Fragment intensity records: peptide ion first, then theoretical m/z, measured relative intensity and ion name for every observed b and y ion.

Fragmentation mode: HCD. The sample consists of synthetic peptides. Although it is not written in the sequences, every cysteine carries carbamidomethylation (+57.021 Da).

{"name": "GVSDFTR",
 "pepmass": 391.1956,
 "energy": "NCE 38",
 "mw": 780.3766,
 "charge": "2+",
 "peaks": {"157.097": [247, "b2"], "175.119": [999, "y1"], "276.167": [197, "y2"], "423.235": [745, "y3"], "538.262": [135, "y4"], "625.294": [875, "y5"]}}

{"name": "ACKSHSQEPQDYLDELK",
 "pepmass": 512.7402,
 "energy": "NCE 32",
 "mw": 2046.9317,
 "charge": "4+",
 "peaks": {"147.113": [318, "y1"], "232.075": [152, "b2"], "260.197": [365, "y2"], "309.179": [64, "y5(2+)"], "342.487": [25, "b9(3+)"], "385.173": [32, "b10(3+)"], "389.239": [128, "y3"], "390.711": [54, "y6(2+)"], "400.179": [86, "b7(2+)"], "448.224": [25, "y7(2+)"], "464.701": [736, "b8(2+)"], "504.266": [933, "y4"], "513.227": [329, "b9(2+)"], "577.256": [290, "b10(2+)"], "584.261": [86, "b5"], "617.350": [999, "y5"], "634.770": [943, "b11(2+)"], "716.302": [140, "b12(2+)"], "780.414": [248, "y6"], "799.352": [58, "b7"], "895.441": [330, "y7"], "928.394": [360, "b8"]}}

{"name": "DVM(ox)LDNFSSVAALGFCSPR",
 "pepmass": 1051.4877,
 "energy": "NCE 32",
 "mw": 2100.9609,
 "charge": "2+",
 "peaks": {"175.119": [185, "y1"], "215.103": [140, "b2"], "272.172": [86, "y2"], "359.204": [171, "y3"], "362.138": [723, "b3"], "475.222": [70, "b4"], "519.234": [165, "y4"], "666.303": [161, "y5"], "723.324": [999, "y6"], "836.408": [395, "y7"], "851.360": [168, "b7"], "907.445": [574, "y8"], "978.483": [862, "y9"], "1077.551": [282, "y10"], "1164.583": [439, "y11"], "1251.615": [909, "y12"], "1398.683": [396, "y13"], "1512.726": [369, "y14"], "1627.753": [284, "y15"], "1740.837": [174, "y16"]}}

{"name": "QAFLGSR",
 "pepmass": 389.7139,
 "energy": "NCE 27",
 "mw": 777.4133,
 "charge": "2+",
 "peaks": {"175.119": [268, "y1"], "200.103": [71, "b2"], "216.632": [28, "y4(2+)"], "262.151": [48, "y2"], "290.166": [32, "y5(2+)"], "319.172": [999, "y3"], "347.171": [45, "b3"], "432.257": [513, "y4"], "579.325": [639, "y5"], "604.309": [10, "b6"], "650.362": [122, "y6"]}}

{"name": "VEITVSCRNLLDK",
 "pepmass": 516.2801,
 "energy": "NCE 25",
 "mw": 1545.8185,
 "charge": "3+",
 "peaks": {"147.113": [36, "y1"], "229.118": [739, "b2"], "262.140": [12, "y2"], "342.202": [9, "b3"], "459.745": [8, "y7(2+)"], "503.261": [40, "y8(2+)"], "552.795": [61, "y9(2+)"], "603.319": [300, "y10(2+)"], "659.861": [999, "y11(2+)"], "724.382": [305, "y12(2+)"]}}

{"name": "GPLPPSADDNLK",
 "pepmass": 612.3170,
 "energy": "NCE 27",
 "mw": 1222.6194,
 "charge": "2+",
 "peaks": {"147.113": [16, "y1"], "155.081": [218, "b2"], "260.197": [43, "y2"], "268.166": [119, "b3"], "365.218": [33, "b4"], "374.240": [11, "y3"], "430.211": [30, "y8(2+)"], "462.271": [4, "b5"], "478.738": [999, "y9(2+)"], "489.267": [6, "y4"], "535.280": [14, "y10(2+)"], "604.294": [7, "y5"], "675.331": [7, "y6"], "762.363": [13, "y7"], "859.416": [120, "y8"], "956.468": [303, "y9"], "1069.552": [28, "y10"]}}

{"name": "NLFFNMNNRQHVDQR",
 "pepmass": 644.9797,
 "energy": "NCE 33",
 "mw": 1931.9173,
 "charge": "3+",
 "peaks": {"175.119": [148, "y1"], "228.134": [259, "b2"], "303.178": [999, "y2"], "375.203": [132, "b3"], "418.204": [21, "y3"], "517.273": [19, "y4"], "583.792": [48, "y9(2+)"], "649.313": [90, "y10(2+)"], "654.332": [38, "y5"], "706.334": [273, "y11(2+)"], "779.868": [756, "y12(2+)"], "782.390": [17, "y6"], "853.402": [976, "y13(2+)"], "909.944": [17, "y14(2+)"], "995.440": [16, "b8"]}}

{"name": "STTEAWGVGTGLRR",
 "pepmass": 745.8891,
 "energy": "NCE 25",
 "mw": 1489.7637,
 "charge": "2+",
 "peaks": {"175.119": [422, "y1"], "189.087": [68, "b2"], "408.246": [85, "y8(2+)"], "419.177": [104, "b4"], "490.214": [195, "b5"], "501.286": [129, "y9(2+)"], "536.804": [999, "y10(2+)"], "601.325": [115, "y11(2+)"], "651.849": [277, "y12(2+)"], "659.395": [151, "y6"], "676.294": [136, "b6"], "702.373": [62, "y13(2+)"], "733.315": [111, "b7"], "758.463": [57, "y7"], "815.485": [182, "y8"], "832.384": [65, "b8"], "1001.564": [98, "y9"], "1316.659": [316, "b13"]}}

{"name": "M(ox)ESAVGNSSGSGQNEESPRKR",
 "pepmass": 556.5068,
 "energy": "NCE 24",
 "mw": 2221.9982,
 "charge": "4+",
 "peaks": {"175.119": [22, "y1"], "277.085": [51, "b2"], "322.204": [22, "y5(2+)"], "429.885": [35, "y11(3+)"], "435.154": [36, "b4"], "448.892": [101, "y12(3+)"], "451.246": [26, "y7(2+)"], "477.903": [110, "y13(3+)"], "506.913": [106, "y14(3+)"], "508.268": [46, "y8(2+)"], "534.223": [137, "b5"], "572.297": [56, "y9(2+)"], "591.244": [72, "b6"], "600.808": [264, "y10(2+)"], "644.324": [282, "y11(2+)"], "672.834": [999, "y12(2+)"], "705.287": [108, "b7"], "716.350": [463, "y13(2+)"], "759.866": [134, "y14(2+)"], "792.319": [55, "b8"]}}

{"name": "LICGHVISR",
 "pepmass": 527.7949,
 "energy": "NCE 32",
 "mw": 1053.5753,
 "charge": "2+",
 "peaks": {"175.119": [83, "y1"], "227.175": [210, "b2"], "262.151": [79, "y2"], "306.185": [108, "y5(2+)"], "334.696": [46, "y6(2+)"], "375.235": [123, "y3"], "387.206": [51, "b3"], "414.711": [730, "y7(2+)"], "444.228": [11, "b4"], "471.253": [308, "y8(2+)"], "474.303": [147, "y4"], "581.286": [37, "b5"], "611.362": [114, "y5"], "668.384": [356, "y6"], "680.355": [35, "b6"], "793.439": [17, "b7"], "828.414": [999, "y7"], "880.471": [6, "b8"], "941.499": [56, "y8"]}}

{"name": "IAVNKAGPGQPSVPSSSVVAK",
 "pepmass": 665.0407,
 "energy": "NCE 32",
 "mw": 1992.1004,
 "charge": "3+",
 "peaks": {"147.113": [47, "y1"], "159.113": [6, "y3(2+)"], "185.128": [357, "b2"], "218.150": [48, "y2"], "284.197": [45, "b3"], "317.218": [62, "y3"], "387.721": [236, "y8(2+)"], "398.240": [25, "b4"], "416.287": [20, "y4"], "437.256": [19, "y9(2+)"], "468.767": [62, "b10(2+)"], "503.319": [20, "y5"], "526.335": [22, "b5"], "529.298": [131, "y11(2+)"], "560.809": [13, "b12(2+)"], "590.351": [37, "y6"], "597.372": [43, "b6"], "670.364": [16, "y14(2+)"], "677.383": [87, "y7"], "734.394": [19, "y16(2+)"], "774.436": [999, "y8"], "798.441": [18, "y17(2+)"], "808.468": [37, "b9"], "855.463": [42, "y18(2+)"], "873.504": [95, "y9"], "904.997": [80, "y19(2+)"], "936.526": [196, "b10"], "940.515": [49, "y20(2+)"], "960.536": [70, "y10"], "1057.589": [284, "y11"], "1120.611": [14, "b12"], "1219.679": [20, "b13"], "1339.722": [13, "y14"], "1396.743": [16, "y15"], "1467.780": [12, "y16"]}}

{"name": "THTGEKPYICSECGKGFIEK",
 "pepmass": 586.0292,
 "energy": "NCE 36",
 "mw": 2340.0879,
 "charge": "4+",
 "peaks": {"147.113": [309, "y1"], "239.114": [999, "b2"], "260.153": [5, "y7(3+)"], "276.155": [173, "y2"], "340.162": [126, "b3"], "361.216": [13, "y6(2+)"], "376.190": [21, "b7(2+)"], "389.239": [67, "y3"], "397.183": [34, "b4"], "457.722": [20, "b8(2+)"], "469.742": [95, "y8(2+)"], "514.264": [29, "b9(2+)"], "526.226": [99, "b5"], "536.308": [36, "y4"], "563.265": [53, "y14(3+)"], "577.779": [60, "y10(2+)"], "593.329": [230, "y5"], "605.964": [17, "y15(3+)"], "637.795": [11, "b11(2+)"], "654.321": [58, "b6"], "657.794": [178, "y11(2+)"], "701.668": [34, "y18(3+)"], "714.336": [108, "y12(2+)"], "721.424": [50, "y6"], "778.446": [120, "y7"], "795.868": [54, "y13(2+)"], "844.395": [143, "y14(2+)"], "903.401": [17, "b16(2+)"], "914.437": [30, "b8"], "938.476": [110, "y8"], "1027.521": [15, "b9"], "1067.519": [48, "y9"], "1154.551": [102, "y10"], "1314.582": [81, "y11"], "1427.666": [29, "y12"], "1687.782": [10, "y14"]}}

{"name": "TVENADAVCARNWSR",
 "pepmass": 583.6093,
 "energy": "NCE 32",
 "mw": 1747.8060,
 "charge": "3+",
 "peaks": {"175.119": [53, "y1"], "201.123": [198, "b2"], "330.166": [19, "b3"], "395.209": [7, "y6(2+)"], "444.209": [11, "b4"], "448.230": [8, "y3"], "475.225": [35, "y7(2+)"], "515.246": [16, "b5"], "524.759": [48, "y8(2+)"], "560.277": [276, "y9(2+)"], "617.791": [184, "y10(2+)"], "653.309": [153, "y11(2+)"], "710.331": [334, "y12(2+)"], "718.374": [12, "y5"], "774.852": [999, "y13(2+)"], "824.386": [39, "y14(2+)"]}}

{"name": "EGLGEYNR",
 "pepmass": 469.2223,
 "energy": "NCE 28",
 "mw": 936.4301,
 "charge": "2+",
 "peaks": {"175.119": [127, "y1"], "187.071": [433, "b2"], "289.162": [151, "y2"], "300.155": [112, "b3"], "376.190": [187, "y6(2+)"], "452.225": [733, "y3"], "581.268": [291, "y4"], "638.289": [999, "y5"], "751.373": [131, "y6"], "808.395": [81, "y7"]}}